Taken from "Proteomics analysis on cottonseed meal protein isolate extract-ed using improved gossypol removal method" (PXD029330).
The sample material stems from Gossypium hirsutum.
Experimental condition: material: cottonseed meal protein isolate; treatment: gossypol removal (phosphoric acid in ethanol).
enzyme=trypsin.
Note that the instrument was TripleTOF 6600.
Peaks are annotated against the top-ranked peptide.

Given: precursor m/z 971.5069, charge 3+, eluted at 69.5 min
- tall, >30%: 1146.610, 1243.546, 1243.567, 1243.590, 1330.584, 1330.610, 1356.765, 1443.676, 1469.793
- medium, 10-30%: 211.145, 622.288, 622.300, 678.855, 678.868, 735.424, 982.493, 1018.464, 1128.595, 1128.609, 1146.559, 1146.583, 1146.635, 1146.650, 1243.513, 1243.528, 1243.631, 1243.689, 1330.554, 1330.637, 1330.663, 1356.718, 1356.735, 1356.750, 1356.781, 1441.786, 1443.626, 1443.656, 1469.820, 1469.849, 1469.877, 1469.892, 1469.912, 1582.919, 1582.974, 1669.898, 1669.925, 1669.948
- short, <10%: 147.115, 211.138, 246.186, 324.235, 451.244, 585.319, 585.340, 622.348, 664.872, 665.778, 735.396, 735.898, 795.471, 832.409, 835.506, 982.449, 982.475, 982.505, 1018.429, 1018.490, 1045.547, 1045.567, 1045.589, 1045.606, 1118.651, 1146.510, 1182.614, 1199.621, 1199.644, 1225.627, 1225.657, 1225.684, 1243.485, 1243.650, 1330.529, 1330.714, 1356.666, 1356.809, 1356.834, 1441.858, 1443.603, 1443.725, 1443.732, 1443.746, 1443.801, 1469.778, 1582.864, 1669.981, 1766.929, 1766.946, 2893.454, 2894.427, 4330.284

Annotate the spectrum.
147.115 -> y1+, 246.186 -> y2+, 585.340 -> b5+, 622.288 -> y10++, 622.348 -> b11++, 678.868 -> b12++, 735.424 -> b13++, 795.471 -> b7+, 1018.464 -> y8+, 1045.567 -> b9+, 1128.609 -> b10-H2O+, 1146.510 -> y9+, 1146.610 -> b10+, 1225.657 -> b11-H2O+, 1243.567 -> y10+, 1243.650 -> b11+, 1330.610 -> y11+, 1356.750 -> b12+, 1443.676 -> y12+, 1469.849 -> b13+, 1582.919 -> b14+, 1669.948 -> b15+, 1766.929 -> y15+

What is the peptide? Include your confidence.
VDITRPLSYTPLIISPQGEYYMEVK
Chance of being right: 99%
Next best: none close

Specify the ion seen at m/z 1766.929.
The identity of the m/z 1766.929 peak is y15+: the last 15 residues (PLIISPQGEYYMEVK), charge 1+.

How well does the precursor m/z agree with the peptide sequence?
By calculation the m/z is 971.5087, which means an error of -1.8 ppm.

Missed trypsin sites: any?
Zero missed sites.

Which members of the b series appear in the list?
b5, b7, b9, b10, b11, b12, b13, b14 and b15.